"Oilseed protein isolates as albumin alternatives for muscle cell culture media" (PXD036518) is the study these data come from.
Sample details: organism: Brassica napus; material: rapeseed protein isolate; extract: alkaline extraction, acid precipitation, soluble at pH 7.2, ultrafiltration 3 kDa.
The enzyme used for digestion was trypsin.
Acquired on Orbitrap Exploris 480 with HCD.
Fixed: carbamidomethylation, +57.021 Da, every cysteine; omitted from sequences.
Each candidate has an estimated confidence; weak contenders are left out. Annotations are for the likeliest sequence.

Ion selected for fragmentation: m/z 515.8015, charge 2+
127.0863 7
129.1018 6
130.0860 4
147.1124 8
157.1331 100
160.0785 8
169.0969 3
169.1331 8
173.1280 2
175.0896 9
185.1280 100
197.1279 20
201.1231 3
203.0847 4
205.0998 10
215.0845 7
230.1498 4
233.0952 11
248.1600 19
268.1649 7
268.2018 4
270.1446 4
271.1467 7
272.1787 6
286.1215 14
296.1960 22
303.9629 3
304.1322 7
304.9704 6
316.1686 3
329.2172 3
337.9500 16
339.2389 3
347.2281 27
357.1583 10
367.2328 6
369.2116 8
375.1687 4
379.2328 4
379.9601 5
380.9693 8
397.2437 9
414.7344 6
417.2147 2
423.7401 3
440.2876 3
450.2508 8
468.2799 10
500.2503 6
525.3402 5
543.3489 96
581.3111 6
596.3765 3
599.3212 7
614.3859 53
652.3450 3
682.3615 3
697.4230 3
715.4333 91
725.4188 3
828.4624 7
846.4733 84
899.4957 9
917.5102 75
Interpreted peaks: 147.1124 [y1+], 248.1600 [y2+], 347.2281 [y3+], 543.3489 [y5+], 272.1787 [y5++], 614.3859 [y6+], 715.4333 [y7+], 846.4733 [y8+], 423.7401 [y8++], 917.5102 [y9+], 185.1280 [b2+], 316.1686 [b3+], 417.2147 [b4+], 129.1018 [y1-H2O+], 130.0860 [y1-NH3+], 230.1498 [y2-H2O+], 329.2172 [y3-H2O+], 525.3402 [y5-H2O+], 596.3765 [y6-H2O+], 697.4230 [y7-H2O+], 828.4624 [y8-H2O+], 414.7344 [y8-H2O++], 899.4957 [y9-H2O+], 450.2508 [y9-H2O++], 157.1331 [a2+], 169.0969 [internal AP], 169.1331 [internal PV-CO], 173.1280 [internal VT-CO], 175.0896 [internal AM-CO], 197.1279 [internal PV], 201.1231 [internal VT], 203.0847 [internal AM], 205.0998 [internal MT-CO], 215.0845 [internal MT-H2O], 233.0952 [internal MT], 268.1649 [internal APV], 270.1446 [internal TAP], 286.1215 [internal AMT-H2O], 296.1960 [internal PVV], 304.1322 [internal AMT], 367.2328 [internal APVV], 369.2116 [internal TAPV], 375.1687 [internal AMTA], 397.2437 [internal PVVT]
Proposed peptide: IAMTAPVVTK (confident, 99%)
Mods: none; Molecular formula: C46H83N11O13S; Bonds covered: 8 of 9; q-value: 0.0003